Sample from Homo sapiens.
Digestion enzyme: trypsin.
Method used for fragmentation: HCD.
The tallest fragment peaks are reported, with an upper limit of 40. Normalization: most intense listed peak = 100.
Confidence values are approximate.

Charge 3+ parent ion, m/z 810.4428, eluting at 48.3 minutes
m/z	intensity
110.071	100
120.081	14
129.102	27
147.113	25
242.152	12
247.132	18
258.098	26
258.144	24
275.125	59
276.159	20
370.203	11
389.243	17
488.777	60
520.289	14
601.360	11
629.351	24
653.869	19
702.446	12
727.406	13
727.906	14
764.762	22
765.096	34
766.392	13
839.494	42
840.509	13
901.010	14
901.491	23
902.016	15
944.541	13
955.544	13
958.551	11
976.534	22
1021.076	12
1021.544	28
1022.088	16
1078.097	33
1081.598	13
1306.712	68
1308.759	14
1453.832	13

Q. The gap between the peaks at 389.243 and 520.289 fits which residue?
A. For a gap of 131.046, the match is methionine (M), with residue mass 131.040.

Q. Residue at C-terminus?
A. Lysine (K).

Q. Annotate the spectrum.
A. H immonium 110.071, F immonium 120.081, y1-H2O 129.102, y1 147.113, int LQ 242.152, a2 247.132, y2-H2O 258.144, b2 275.125, y2 276.159, b3-H2O 370.203, y3 389.243, b8++ 488.777, y4 520.289, a5 601.360, b5 629.351, y11++ 653.869, y12++ 727.406, y12++ isotope 727.906, y19+++ 764.762, y19+++ isotope 765.096, b7 839.494, b16++ 955.544, b8-H2O 958.551, b8 976.534, y17++ 1021.544, y18++ 1078.097, y11 1306.712

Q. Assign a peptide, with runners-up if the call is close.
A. HHLQIPIHFPKDFLSVMLEK
Estimated confidence: 99%